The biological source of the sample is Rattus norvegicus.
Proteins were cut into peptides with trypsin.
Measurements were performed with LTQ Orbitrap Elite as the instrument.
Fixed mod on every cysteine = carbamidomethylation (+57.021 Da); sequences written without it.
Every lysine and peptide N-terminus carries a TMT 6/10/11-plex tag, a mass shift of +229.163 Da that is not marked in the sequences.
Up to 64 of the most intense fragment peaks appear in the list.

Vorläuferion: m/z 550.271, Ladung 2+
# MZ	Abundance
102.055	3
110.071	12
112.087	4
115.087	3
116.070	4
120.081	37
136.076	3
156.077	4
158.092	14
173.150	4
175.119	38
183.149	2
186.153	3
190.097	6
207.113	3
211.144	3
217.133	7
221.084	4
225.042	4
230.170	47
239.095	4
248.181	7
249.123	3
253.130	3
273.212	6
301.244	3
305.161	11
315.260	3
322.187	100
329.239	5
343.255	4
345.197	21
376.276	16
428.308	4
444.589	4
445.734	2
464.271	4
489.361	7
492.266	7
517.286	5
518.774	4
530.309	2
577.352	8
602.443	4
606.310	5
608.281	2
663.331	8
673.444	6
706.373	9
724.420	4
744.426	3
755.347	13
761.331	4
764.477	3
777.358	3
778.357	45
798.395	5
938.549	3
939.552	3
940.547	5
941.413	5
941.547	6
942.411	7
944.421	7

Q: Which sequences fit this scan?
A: DFNGDFR
Conf.: near certain
Runners-up: none close

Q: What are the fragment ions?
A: y1 (175.119); y2 (322.187); y5 (608.281); y6 (755.347); b1 (345.197); b2 (492.266); b3 (606.310); b4 (663.331); b5 (778.357); y1-NH3 (158.092); y2-NH3 (305.161); b5-NH3 (761.331); a2 (464.271); imm. R-NH3 (112.087); imm. F (120.081); cleaved tag (230.170)

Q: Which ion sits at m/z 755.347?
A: Ion y6 is the peak at m/z 755.347: the last 6 residues (FNGDFR), charge 1+.

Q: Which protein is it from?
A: Protein transport protein SEC23 (Sec23b, A0A8I5ZKS5), residues 395 to 401 (other genes whose proteins hold it: 1).

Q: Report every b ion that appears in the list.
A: b1, b2, b3, b4 and b5.

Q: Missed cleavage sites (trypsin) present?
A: No missed sites.